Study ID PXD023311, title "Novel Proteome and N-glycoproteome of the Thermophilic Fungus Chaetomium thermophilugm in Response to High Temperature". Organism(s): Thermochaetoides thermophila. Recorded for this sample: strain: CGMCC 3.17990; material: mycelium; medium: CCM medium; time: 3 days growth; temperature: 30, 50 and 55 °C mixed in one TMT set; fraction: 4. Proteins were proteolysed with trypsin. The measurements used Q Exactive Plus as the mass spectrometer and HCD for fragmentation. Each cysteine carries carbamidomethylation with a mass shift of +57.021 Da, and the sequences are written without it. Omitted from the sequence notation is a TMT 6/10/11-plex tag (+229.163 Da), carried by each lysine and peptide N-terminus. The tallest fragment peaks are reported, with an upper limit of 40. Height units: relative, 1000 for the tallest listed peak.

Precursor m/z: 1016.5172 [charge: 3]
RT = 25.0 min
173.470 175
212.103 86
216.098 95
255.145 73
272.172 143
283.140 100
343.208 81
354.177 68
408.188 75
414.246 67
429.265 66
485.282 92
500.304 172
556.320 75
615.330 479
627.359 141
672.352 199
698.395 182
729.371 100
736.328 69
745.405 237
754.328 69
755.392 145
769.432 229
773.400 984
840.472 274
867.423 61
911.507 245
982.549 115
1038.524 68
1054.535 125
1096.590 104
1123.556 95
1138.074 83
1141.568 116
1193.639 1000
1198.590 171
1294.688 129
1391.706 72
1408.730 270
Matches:
#1 AGAAN[Deamidated]GTPPSSGPSSGINTPNAAAAAAAAAAPR (0.99)
Chemical formula: C124[13C]4H208N39[15N]O46
Calculated monoisotopic mass: 3046.5271 Da
Precursor error: +0.9 ppm
Share of listed intensity explained: 91%
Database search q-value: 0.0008
Protein: Putative SCP160 protein (CTHT_0044100, G0S906)
Position in protein: 95-127
Peaks accounted for:
212.103 → int(PN)
216.098 → int(NT)
255.145 → y2-NH3+
272.172 → y2+
283.140 → int(PNA)
343.208 → y3+
354.177 → int(PNAA)
414.246 → y4+
429.265 → b3+
485.282 → y5+
500.304 → b4+
556.320 → y6+
615.330 → b5+
627.359 → y7+
672.352 → b6+
698.395 → y8+
745.405 → a7+
755.392 → b7-H2O+
769.432 → y9+
773.400 → b7+
840.472 → y10+
911.507 → y11+
982.549 → y12+
1054.535 → b10+
1096.590 → y13+
1123.556 → b11-H2O+
1138.074 → y26++
1141.568 → b11+
1193.639 → y14+
1198.590 → b12+
1294.688 → y15+
1391.706 → y16-NH3+
1408.730 → y16+